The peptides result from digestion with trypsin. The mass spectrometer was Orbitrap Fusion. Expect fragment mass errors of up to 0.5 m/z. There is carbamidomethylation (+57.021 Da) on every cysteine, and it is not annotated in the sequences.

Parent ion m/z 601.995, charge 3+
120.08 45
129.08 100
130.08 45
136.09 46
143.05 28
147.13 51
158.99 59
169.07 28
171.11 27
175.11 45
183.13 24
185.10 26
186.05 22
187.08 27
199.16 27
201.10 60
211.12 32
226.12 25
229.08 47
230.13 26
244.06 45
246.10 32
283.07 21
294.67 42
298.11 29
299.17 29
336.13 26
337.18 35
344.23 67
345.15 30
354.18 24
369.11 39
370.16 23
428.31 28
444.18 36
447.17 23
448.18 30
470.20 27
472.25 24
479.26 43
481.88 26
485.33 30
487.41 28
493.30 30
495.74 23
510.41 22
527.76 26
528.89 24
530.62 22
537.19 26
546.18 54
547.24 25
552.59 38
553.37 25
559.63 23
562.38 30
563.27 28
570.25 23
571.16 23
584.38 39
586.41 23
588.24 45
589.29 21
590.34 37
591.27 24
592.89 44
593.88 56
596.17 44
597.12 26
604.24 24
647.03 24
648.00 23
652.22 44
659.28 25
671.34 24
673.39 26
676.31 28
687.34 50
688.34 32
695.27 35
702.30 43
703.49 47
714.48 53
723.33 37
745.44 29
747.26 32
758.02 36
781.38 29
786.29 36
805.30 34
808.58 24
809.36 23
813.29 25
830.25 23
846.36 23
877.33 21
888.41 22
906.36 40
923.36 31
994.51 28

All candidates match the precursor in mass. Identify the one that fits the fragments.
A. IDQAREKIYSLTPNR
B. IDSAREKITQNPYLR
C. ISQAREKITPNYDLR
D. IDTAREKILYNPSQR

Which one? A, IDQAREKIYSLTPNR. In terms of matched b and y ions, the counts are 14 for A, 4 for B, 5 for C and 10 for D.

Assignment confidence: 98%
Fragment annotation: immonium Y = 136.09 | y(1) = 175.11 | a(2) = 201.10 | b(2) = 229.08 | b(4) = 428.31 | y(4)-NH3 = 470.20 | y(4) = 487.41 | y(9)++ = 546.18 | b(9)++ = 559.63 | b(5) = 584.38 | parent-H2O+++ = 596.17 | b(11)++ = 659.28 | y(6) = 687.34